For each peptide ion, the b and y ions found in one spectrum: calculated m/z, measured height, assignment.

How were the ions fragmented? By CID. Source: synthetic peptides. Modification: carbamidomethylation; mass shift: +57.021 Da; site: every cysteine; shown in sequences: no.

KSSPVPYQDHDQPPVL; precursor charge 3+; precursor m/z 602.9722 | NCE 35
200.61	1	b4 2+
216.13	1	b2
231.17	1	y2
250.15	1	b5 2+
298.67	1	b6 2+
303.17	1	b3
328.22	4	y3
380.21	1	b7 2+
400.22	1	b4
403.21	2	y7 2+
425.28	48	y4
444.23	2	b8 2+
499.29	4	b5
501.75	4	b9 2+
524.76	3	y9 2+
553.33	10	y5
570.28	6	b10 2+
596.34	1	b6
606.29	1	y10 2+
627.79	2	b11 2+
654.81	4	y11 2+
668.36	1	y6
691.82	100	b12 2+
704.35	1	y12 2+
740.35	34	b13 2+
752.88	1	y13 2+
759.40	1	b7
788.87	8	b14 2+
796.39	1	y14 2+
805.42	1	y7
887.46	1	b8
920.45	1	y8
1002.49	2	b9
1048.51	1	y9
1139.55	1	b10
1254.57	1	b11
1308.62	1	y11
1382.63	1	b12
1407.69	1	y12

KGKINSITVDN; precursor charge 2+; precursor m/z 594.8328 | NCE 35
186.12	1	b2
248.09	11	y2
271.18	1	b5 2+
314.22	1	b3
347.16	2	y3
371.23	1	b7 2+
421.76	2	b8 2+
427.30	3	b4
448.20	10	y4
471.29	7	b9 2+
502.27	1	y9 2+
528.81	100	b10 2+
530.79	1	y10 2+
541.35	4	b5
561.29	1	y5
628.38	3	b6
648.32	1	y6
741.46	30	b7
762.36	1	y7
842.51	15	b8
875.45	1	y8
941.58	27	b9
1003.54	1	y9
1056.60	8	b10
1060.56	6	y10

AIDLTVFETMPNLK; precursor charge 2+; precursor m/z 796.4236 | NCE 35
260.20	2	y2
300.16	4	b3
374.24	2	y3
413.24	2	b4
471.29	100	y4
490.25	1	y8 2+
514.29	6	b5
590.31	1	y10 2+
602.33	41	y5
613.36	10	b6
646.85	1	y11 2+
703.38	22	y6
704.36	7	y12 2+
760.42	7	b7
832.42	20	y7
889.47	10	b8
979.49	66	y8
990.51	24	b9
1078.56	19	y9
1121.55	34	b10
1179.61	12	y10
1218.61	1	b11
1292.69	2	y11
1332.65	1	b12
1407.72	3	y12
1445.73	7	b13

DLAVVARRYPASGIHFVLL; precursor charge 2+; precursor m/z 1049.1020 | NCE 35
300.16	1	b3
344.25	1	y3
399.22	1	b4
491.32	1	y4
498.29	1	b5
527.31	1	y10 2+
569.33	1	b6
571.33	1	b10 2+
606.85	1	b11 2+
628.38	2	y5
650.36	1	b12 2+
678.87	1	b13 2+
725.43	3	b7
735.41	2	b14 2+
741.47	1	y6
764.94	1	y13 2+
798.49	2	y7
800.46	1	y14 2+
803.94	7	b15 2+
849.99	2	y15 2+
877.48	7	b16 2+
881.53	3	b8
885.52	1	y8
899.53	4	y16 2+
927.01	5	b17 2+
935.05	12	y17 2+
956.56	2	y9
983.55	29	b18 2+
991.59	100	y18 2+
1053.61	2	y10
1141.65	1	b10
1212.68	1	b11
1216.67	2	y11
1299.72	3	b12
1356.74	2	b13
1372.77	4	y12
1469.82	1	b14
1528.87	1	y13
1599.91	1	y14
1606.88	1	b15
1698.98	1	y15
1753.95	1	b16
1869.09	1	y17

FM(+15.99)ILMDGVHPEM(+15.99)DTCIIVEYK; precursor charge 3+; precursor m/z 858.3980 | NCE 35
269.65	1	y4 2+
295.11	11	b2
310.18	2	y2
326.19	1	y5 2+
408.20	12	b3
439.22	1	y3
462.75	1	y7 2+
513.27	1	y8 2+
521.28	3	b4
530.75	1	b9 2+
538.29	2	y4
570.78	1	y9 2+
579.28	1	b10 2+
644.30	2	y10 2+
651.37	3	y5
652.32	3	b5
717.32	2	b12 2+
764.46	2	y6
767.35	5	b6
774.83	3	b13 2+
824.37	2	b7
825.35	3	b14 2+
875.41	4	y14 2+
903.92	14	y15 2+
905.37	6	b15 2+
923.44	1	b8
924.49	2	y7
961.91	13	b16 2+
1018.45	3	b17 2+
1025.53	2	y8
1060.50	3	b9
1067.99	2	b18 2+
1132.51	4	b19 2+
1140.56	100	y9
1157.55	1	b10
1214.04	4	b20 2+
1286.59	1	b11
1287.60	1	y10
1416.64	1	y11
1433.63	1	b12
1513.69	2	y12
1649.70	1	b14
1650.75	1	y13
1806.84	1	y15

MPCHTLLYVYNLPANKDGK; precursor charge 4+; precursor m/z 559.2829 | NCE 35
204.13	24	y2
211.45	1	y6 3+
224.13	1	y4 2+
229.10	2	b2
281.15	1	y5 2+
314.12	4	b5 2+
316.67	1	y6 2+
319.16	2	y3
319.51	2	y9 3+
365.20	21	y7 2+
370.66	15	b6 2+
373.86	1	y10 3+
389.13	5	b3
406.89	4	y11 3+
421.74	5	y8 2+
427.21	19	b7 2+
447.26	2	y4
461.24	20	y12 3+
478.76	10	y9 2+
498.94	12	y13 3+
508.74	27	b8 2+
526.19	29	b4
536.63	3	y14 3+
560.29	1	y10 2+
561.30	1	y5
570.31	2	y15 3+
609.83	33	y11 2+
616.00	6	y16 3+
627.24	8	b5
632.34	8	y6
639.32	9	b16 3+
639.80	9	b10 2+
669.34	20	y17 3+
677.67	18	b17 3+
691.36	100	y12 2+
696.67	49	b18 3+
696.83	49	b11 2+
729.39	49	y7
740.32	17	b6
747.90	82	y13 2+
753.37	27	b12 2+
801.89	1	b13 2+
804.44	6	y14 2+
837.41	2	b14 2+
842.47	4	y8
853.41	11	b7
854.97	7	y15 2+
894.43	1	b15 2+
923.50	6	y16 2+
956.52	2	y9
958.48	1	b16 2+
1003.51	1	y17 2+
1016.47	7	b8
1044.51	1	b18 2+
1115.54	3	b9
1119.58	1	y10
1218.65	1	y11
1278.60	1	b10
1381.71	1	y12
1392.64	1	b11
1505.73	1	b12

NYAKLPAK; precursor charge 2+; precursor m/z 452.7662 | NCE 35
147.11	5	y1
218.15	2	y2
239.13	1	b4 2+
278.11	26	b2
314.21	2	y6 2+
315.20	24	y3
344.19	1	b6 2+
349.15	20	b3
395.74	27	y7 2+
428.29	30	y4
477.25	3	b4
556.38	25	y5
590.33	8	b5
627.42	100	y6
687.38	1	b6
758.42	10	b7
790.48	2	y7